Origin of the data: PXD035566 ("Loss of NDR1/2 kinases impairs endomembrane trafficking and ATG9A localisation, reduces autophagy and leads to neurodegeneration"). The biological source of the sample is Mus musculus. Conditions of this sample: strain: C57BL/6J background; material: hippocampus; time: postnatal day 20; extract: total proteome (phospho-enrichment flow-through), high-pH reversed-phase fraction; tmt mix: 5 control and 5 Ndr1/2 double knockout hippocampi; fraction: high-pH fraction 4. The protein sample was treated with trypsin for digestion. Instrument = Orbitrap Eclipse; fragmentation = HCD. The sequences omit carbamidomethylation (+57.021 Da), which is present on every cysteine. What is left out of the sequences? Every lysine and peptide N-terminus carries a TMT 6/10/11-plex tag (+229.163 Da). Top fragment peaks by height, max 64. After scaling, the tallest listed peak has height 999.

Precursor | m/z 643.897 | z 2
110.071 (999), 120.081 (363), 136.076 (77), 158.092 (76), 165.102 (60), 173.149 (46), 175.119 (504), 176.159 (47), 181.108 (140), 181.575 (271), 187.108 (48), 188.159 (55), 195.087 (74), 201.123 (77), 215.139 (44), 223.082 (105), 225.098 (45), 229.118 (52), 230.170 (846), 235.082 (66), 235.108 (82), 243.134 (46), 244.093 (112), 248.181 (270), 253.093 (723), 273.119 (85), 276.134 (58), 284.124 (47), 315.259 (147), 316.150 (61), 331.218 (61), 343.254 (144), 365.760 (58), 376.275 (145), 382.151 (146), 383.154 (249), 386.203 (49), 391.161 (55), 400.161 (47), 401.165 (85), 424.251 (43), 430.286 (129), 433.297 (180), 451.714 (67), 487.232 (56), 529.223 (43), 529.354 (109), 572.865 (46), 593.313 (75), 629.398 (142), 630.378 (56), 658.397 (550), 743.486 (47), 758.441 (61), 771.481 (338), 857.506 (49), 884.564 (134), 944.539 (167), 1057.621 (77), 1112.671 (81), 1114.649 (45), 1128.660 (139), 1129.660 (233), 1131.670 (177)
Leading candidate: LSVEILLDR
Certainty: high
PTMs: only the fixed ones; Elemental formula: C55[13C]4H104N13[15N]O17; Calculated mass: 1285.7808 Da; Bond coverage: 7 of 8; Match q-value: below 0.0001; Species: Mus musculus; Observed mass: 1285.779 Da; Stretches of unproven order: L7-D8
Peak labels: 158.092 (y1-NH3) | 175.119 (y1) | 230.170 (whole tag) | 273.119 (y2-NH3) | 315.259 (a1) | 316.150 (int SVE) | 343.254 (b1) | 386.203 (y3-NH3) | 430.286 (b2) | 529.354 (b3) | 629.398 (y5) | 658.397 (b4) | 743.486 (a5) | 758.441 (y6) | 771.481 (b5) | 857.506 (y7) | 884.564 (b6) | 944.539 (y8) | 1112.671 (b8)